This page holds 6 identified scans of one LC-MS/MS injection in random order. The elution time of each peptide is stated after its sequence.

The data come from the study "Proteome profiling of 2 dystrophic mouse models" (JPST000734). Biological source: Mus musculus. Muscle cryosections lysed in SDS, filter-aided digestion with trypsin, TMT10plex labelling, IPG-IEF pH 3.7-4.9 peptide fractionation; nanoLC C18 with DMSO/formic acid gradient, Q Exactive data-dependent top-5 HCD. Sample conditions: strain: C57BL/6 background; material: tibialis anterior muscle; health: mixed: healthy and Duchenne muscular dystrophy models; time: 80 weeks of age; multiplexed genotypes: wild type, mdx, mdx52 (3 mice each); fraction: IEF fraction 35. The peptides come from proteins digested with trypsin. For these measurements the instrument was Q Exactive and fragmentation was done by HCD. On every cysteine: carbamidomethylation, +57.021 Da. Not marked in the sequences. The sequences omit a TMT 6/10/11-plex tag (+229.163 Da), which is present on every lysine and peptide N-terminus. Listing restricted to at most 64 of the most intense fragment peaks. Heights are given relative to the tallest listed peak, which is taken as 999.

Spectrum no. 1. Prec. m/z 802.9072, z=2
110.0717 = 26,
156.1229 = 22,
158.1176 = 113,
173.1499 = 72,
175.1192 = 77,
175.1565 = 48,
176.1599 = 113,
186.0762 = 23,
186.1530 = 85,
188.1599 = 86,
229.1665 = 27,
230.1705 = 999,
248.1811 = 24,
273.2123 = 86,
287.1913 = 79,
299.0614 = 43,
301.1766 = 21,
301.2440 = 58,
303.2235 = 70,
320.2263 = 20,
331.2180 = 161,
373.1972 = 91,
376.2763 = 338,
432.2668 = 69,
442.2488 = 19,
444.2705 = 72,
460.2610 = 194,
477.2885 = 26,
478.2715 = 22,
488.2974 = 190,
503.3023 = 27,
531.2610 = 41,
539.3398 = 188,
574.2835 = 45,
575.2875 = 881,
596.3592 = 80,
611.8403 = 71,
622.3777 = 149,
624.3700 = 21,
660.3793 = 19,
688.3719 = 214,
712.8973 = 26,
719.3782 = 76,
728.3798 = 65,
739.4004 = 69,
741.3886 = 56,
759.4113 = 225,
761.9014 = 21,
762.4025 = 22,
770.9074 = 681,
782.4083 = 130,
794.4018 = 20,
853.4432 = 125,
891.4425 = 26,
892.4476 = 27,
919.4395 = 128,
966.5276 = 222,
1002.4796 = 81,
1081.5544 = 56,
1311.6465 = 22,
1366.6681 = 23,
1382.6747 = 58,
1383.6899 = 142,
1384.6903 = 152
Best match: TEDLACM[Oxidation]YK - 0.99
Marked peaks: 376.28 y1 | 539.34 y2 | 331.22 b1 | 460.26 b2 | 575.29 b3 | 688.37 b4 | 759.41 b5 | 919.44 b6 | 622.38 y3-64 | 782.41 y4-64 | 853.44 y5-64 | 966.53 y6-64 | 1081.55 y7-64 | 442.25 b2-18 | 1002.48 b7-64 | 303.22 a1 | 432.27 a2 | 660.38 a4 | 891.44 a6 | 770.91 parent-64^2 | 794.40 parent-17^2 | 230.17 intact tag | 892.45 a6 iso1
RT (min): 34.4

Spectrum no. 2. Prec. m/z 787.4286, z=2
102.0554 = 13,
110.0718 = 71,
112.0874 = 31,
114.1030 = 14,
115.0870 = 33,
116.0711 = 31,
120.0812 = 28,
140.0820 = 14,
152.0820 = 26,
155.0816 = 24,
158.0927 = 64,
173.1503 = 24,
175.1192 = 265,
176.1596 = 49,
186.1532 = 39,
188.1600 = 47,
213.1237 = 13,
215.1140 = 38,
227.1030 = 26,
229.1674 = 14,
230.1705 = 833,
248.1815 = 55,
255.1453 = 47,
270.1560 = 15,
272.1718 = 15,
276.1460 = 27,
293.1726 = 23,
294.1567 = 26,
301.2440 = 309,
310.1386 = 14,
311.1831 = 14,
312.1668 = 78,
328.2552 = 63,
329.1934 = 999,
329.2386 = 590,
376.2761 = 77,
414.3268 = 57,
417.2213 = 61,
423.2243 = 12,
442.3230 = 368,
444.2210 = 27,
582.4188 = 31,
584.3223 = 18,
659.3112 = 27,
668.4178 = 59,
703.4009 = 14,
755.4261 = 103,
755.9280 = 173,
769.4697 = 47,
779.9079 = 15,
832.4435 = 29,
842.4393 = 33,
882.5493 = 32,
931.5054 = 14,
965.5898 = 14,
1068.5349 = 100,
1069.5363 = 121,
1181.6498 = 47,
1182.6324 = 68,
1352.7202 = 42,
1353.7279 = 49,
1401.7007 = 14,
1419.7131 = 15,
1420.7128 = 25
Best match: VLPETLM[Oxidation]TDGPR - 0.99
Marked peaks: 175.12 y1 | 272.17 y2 | 329.19 y3 | 444.22 y4 | 329.24 b1 | 442.32 b2 | 668.42 b4 | 769.47 b5 | 882.55 b6 | 158.09 y1-17 | 255.15 y2-17 | 311.18 y3-18 | 312.17 y3-17 | 842.44 y8-64 | 1068.53 y10-64 | 965.59 b7-64 | 301.24 a1 | 414.33 a2 | 755.43 parent-64^2 | 155.08 int(GP) | 227.10 int(PE) | 102.06 imm. E | 112.09 imm. R-17 | 230.17 intact tag | 755.93 parent-64^2 iso1 | 1069.54 y10-64 iso1
RT (min): 43.1

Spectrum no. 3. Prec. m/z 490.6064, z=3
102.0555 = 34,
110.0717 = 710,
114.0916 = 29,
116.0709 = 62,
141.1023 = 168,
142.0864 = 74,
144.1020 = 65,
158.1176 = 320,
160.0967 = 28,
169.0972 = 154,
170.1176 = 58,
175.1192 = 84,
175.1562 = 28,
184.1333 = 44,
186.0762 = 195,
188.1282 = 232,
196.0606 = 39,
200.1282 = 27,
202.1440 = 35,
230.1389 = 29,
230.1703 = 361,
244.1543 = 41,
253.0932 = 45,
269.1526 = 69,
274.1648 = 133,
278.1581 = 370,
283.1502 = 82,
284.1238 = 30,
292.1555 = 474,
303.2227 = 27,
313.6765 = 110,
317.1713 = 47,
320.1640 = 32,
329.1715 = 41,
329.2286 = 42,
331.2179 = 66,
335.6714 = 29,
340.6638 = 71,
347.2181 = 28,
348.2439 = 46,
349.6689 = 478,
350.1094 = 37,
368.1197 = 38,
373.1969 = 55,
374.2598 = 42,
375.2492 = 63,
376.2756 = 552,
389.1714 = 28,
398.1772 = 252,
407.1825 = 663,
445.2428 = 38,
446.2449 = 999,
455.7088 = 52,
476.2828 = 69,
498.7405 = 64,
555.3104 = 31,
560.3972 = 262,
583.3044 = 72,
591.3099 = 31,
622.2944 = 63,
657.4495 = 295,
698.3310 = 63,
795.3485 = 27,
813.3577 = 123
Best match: TDHDDPALK - 0.99
Marked peaks: 376.28 y1 | 560.40 y3 | 657.45 y4 | 329.23 y4^2 | 331.22 b1 | 446.24 b2 | 583.30 b3 | 292.16 b3^2 | 698.33 b4 | 349.67 b4^2 | 813.36 b5 | 407.18 b5^2 | 455.71 b6^2 | 283.15 b3-18^2 | 340.66 b4-18^2 | 795.35 b5-18 | 398.18 b5-18^2 | 303.22 a1 | 555.31 a3 | 141.10 int(PA-28) | 169.10 int(PA) | 253.09 int(DH) | 284.12 int(DPA) | 368.12 int(DHD) | 110.07 imm. H | 230.17 intact tag
RT (min): 21.5

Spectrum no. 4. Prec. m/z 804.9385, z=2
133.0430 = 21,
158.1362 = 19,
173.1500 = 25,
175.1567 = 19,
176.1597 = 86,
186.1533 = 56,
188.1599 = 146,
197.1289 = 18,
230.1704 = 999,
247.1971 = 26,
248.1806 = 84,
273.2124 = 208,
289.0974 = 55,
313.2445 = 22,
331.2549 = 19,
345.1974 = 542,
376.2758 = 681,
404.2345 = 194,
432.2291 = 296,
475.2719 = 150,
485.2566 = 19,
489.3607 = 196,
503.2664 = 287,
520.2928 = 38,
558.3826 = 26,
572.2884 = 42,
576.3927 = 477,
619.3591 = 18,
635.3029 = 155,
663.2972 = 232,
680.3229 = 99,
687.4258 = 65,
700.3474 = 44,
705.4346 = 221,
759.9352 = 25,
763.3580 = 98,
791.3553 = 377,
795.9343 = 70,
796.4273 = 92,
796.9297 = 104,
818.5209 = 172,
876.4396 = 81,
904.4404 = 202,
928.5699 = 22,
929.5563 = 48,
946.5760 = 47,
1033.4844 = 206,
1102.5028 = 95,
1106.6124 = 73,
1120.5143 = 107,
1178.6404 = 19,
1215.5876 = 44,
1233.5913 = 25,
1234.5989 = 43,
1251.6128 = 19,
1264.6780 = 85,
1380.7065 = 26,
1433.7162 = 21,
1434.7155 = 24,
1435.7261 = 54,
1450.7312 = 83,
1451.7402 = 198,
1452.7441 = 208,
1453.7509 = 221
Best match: DSACQLESLK - 0.99
Marked peaks: 376.28 y1 | 489.36 y2 | 576.39 y3 | 705.43 y4 | 818.52 y5 | 946.58 y6 | 1106.61 y7 | 1264.68 y9 | 345.20 b1 | 432.23 b2 | 503.27 b3 | 663.30 b4 | 791.36 b5 | 904.44 b6 | 1033.48 b7 | 1120.51 b8 | 1233.59 b9 | 558.38 y3-18 | 687.43 y4-18 | 928.57 y6-18 | 929.56 y6-17 | 485.26 b3-18 | 1102.50 b8-18 | 1215.59 b9-18 | 404.23 a2 | 475.27 a3 | 635.30 a4 | 763.36 a5 | 876.44 a6 | 795.93 parent-18^2 | 796.43 parent-17^2 | 289.10 int(CQ) | 133.04 imm. C(cam) | 230.17 intact tag | 796.93 parent-17^2 iso1
RT (min): 38.6

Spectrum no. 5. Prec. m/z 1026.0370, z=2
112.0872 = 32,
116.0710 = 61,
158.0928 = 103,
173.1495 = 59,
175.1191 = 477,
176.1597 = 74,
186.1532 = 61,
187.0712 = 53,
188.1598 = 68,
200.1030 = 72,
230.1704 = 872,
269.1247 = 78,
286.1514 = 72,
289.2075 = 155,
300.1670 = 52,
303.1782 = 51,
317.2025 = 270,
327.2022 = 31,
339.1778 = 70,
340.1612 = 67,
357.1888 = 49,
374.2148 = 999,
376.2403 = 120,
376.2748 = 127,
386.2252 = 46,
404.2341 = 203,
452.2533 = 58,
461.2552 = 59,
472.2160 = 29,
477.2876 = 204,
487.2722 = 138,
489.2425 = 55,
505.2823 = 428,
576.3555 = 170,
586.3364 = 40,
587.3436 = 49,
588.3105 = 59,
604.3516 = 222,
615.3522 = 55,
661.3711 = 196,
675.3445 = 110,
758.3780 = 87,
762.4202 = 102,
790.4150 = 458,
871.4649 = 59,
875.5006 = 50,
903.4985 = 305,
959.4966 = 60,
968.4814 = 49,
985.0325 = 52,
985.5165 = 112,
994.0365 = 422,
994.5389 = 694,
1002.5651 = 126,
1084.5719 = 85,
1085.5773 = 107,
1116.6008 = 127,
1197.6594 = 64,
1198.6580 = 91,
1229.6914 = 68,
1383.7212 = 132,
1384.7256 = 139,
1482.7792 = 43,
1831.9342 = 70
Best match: SSTVGEIVNLM[Oxidation]SVDAQR - 0.99
Marked peaks: 175.12 y1 | 303.18 y2 | 374.21 y3 | 489.24 y4 | 588.31 y5 | 675.34 y6 | 317.20 b1 | 404.23 b2 | 505.28 b3 | 604.35 b4 | 661.37 b5 | 790.42 b6 | 903.50 b7 | 1002.57 b8 | 1116.60 b9 | 1229.69 b10 | 158.09 y1-17 | 286.15 y2-17 | 357.19 y3-17 | 472.22 y4-17 | 758.38 y7-64 | 871.46 y8-64 | 1084.57 y10-64 | 1197.66 y11-64 | 1383.72 y13-64 | 386.23 b2-18 | 487.27 b3-18 | 586.34 b4-18 | 289.21 a1 | 376.24 a2 | 477.29 a3 | 576.36 a4 | 762.42 a6 | 875.50 a7 | 994.04 parent-64^2 | 187.07 int(GE) | 200.10 int(AQ) | 327.20 int(IVN) | 112.09 imm. R-17 | 230.17 intact tag | 994.54 parent-64^2 iso1 | 1085.58 y10-64 iso1 | 1198.66 y11-64 iso1 | 1384.73 y13-64 iso1
RT (min): 47.7

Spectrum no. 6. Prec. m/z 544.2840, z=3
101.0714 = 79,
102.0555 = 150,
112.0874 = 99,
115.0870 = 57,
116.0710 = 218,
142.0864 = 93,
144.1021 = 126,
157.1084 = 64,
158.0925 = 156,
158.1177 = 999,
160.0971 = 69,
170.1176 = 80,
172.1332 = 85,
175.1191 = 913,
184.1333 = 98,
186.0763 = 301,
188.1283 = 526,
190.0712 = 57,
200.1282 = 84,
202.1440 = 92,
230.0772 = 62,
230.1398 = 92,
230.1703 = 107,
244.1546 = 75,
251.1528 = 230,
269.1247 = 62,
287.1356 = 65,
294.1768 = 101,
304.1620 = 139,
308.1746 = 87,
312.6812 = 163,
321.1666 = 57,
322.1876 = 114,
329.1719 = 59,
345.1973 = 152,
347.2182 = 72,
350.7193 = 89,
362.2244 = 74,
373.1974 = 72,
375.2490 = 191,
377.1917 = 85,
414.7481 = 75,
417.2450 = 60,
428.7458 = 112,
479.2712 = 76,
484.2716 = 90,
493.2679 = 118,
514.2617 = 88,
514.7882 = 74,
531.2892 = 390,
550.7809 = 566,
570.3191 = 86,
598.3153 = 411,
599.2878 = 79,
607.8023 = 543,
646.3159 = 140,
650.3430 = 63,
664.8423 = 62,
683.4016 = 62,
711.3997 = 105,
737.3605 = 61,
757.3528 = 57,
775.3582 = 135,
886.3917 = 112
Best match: DRNLQEDNLER - 0.99
Marked peaks: 175.12 y1 | 304.16 y2 | 417.25 y3 | 531.29 y4 | 646.32 y5 | 775.36 y6 | 345.20 b1 | 251.15 b2^2 | 308.17 b3^2 | 428.75 b5^2 | 493.27 b6^2 | 550.78 b7^2 | 607.80 b8^2 | 157.11 y1-18 | 158.09 y1-17 | 287.14 y2-17 | 514.26 y4-17 | 757.35 y6-18 | 886.39 y7-17 | 484.27 b2-17 | 598.32 b3-17 | 711.40 b4-17 | 599.29 b8-17^2 | 230.08 int(DN) | 101.07 imm. Q | 102.06 imm. E | 112.09 imm. R-17 | 230.17 intact tag
RT (min): 19.1